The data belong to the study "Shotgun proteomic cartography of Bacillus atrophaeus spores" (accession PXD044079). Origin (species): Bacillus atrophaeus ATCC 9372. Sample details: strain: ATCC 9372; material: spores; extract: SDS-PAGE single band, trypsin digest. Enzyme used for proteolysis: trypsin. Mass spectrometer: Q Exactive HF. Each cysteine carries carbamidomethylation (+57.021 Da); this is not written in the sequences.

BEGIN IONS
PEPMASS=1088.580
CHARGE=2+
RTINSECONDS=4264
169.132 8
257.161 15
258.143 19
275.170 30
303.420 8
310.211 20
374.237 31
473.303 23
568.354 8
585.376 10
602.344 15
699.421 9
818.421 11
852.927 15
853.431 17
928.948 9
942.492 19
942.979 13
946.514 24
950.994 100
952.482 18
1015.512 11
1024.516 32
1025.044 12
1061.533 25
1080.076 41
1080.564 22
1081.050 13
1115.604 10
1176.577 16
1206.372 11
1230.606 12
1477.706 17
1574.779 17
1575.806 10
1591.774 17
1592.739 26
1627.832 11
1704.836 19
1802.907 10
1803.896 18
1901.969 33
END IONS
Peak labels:
  275.170 y2 +QK
  374.237 y3 +V
  473.303 y4 +V
  602.344 y5 +E
  818.421 y7 +TD
  946.514 y8 +K
  1061.533 y9 +D
  1176.577 y10 +D
  1477.706 y13 +TSI
  1591.774 y14 +N
  1704.836 y15 +L
  852.927 y15++
  1803.896 y16 +V
  950.994 y17++ +P
  1024.516 y18++ +F
  585.376 b5
  699.421 b6 +N
  1115.604 b10
  1230.606 b11 +D
  1574.779 b14 +KTD
  1802.907 b16 +EV
  1901.969 b17 +V
  1015.512 b18++ +Q
  257.161 y2-H2O
  258.143 y2-NH3
  568.354 b5-NH3
  942.492 b17-H2O++
  942.979 b17-NH3++
  1080.076 prec-NH3++
  310.211 int PVL
  853.431 y15++ isotope
Sequence: KFPVLNTSIDDKTDEVVQK
Estimated confidence: 0.99
Modifications: none | Calculated monoisotopic mass: 2175.1423 Da | Intensity explained: 82% | Cleavages seen: 15 of 18 | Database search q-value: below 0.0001 | Source protein: Dihydrolipoamide acetyltransferase component of pyruvate dehydrogenase complex (BATR1942_05070, A0ABM5LW19) | Residues: 285-303 | Organism: Bacillus atrophaeus | Order taken from the database: T7-I9, T13-D14